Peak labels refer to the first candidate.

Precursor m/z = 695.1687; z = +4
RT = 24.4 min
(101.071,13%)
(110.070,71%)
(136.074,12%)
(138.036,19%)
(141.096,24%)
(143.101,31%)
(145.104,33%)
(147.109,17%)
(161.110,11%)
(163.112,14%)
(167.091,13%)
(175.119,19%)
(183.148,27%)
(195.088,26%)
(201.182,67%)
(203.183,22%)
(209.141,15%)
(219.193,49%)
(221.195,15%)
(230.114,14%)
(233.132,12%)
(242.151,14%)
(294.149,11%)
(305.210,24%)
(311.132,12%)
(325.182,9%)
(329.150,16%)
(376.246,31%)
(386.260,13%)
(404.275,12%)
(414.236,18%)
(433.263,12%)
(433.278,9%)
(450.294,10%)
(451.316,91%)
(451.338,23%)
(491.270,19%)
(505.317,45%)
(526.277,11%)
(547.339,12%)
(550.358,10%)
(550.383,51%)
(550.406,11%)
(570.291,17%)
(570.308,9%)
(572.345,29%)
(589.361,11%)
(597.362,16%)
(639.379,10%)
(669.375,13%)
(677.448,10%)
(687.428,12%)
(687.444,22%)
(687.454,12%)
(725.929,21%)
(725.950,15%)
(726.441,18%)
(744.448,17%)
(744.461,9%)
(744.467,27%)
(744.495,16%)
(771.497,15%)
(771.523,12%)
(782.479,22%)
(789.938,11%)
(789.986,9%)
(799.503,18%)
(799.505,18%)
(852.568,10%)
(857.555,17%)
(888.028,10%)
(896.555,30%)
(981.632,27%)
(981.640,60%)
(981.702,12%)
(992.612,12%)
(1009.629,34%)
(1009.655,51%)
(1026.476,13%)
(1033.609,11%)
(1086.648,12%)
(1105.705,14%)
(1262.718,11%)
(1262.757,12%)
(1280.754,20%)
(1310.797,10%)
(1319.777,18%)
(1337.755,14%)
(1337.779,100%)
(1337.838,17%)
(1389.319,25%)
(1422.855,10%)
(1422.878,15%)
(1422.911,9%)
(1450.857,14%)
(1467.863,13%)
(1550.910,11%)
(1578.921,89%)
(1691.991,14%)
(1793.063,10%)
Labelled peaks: 101.071 is imm(Q) | 110.070 is imm(H) | 167.091 is int. GH-CO | 195.088 is int. GH | 230.114 is int. TQ | 242.151 is int. LQ | 305.210 is intact tag | 376.246 is b1 | 433.278 is b2 | 451.316 is y1 | 505.317 is b7^2 | 550.383 is y2 | 572.345 is b3-NH3 | 589.361 is b3 | 597.362 is b9^2 | 687.444 is y3 | 725.929 is b12^2 | 744.467 is y4 | 782.479 is y19^3 | 799.505 is b5 | 857.555 is y5 | 888.028 is b15-H2O^2 | 896.555 is b6 | 981.640 is a7 | 992.612 is b7-NH3 | 1009.655 is b7 | 1086.648 is y7 | 1262.757 is b10-H2O | 1280.754 is b10 | 1310.797 is y9-NH3 | 1319.777 is b11-H2O | 1337.779 is b11 | 1389.319 is prec^2 | 1422.878 is y10-H2O | 1450.857 is b12 | 1578.921 is b13 | 1691.991 is b14 | 1793.063 is b15
Likeliest peptide: (+304.21)-AGRPIPIPSSGLQITQLGHVK(+304.21) 99%
Formula: C111[13C]14H213N35[15N]2O33 | Theoretical neutral mass: 2776.6537 Da | Cleavages seen: 18 of 20 | Measured neutral mass: 2776.646 Da

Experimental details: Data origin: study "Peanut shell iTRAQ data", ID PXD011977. Species sampled: Arachis hypogaea. Experimental condition: run type: fraction series; material: shell; extract: high-pH reversed-phase peptide fraction; itraq channels: mixed treatment conditions. Protein digestion was performed with trypsin. The measurements were made on TripleTOF 5600.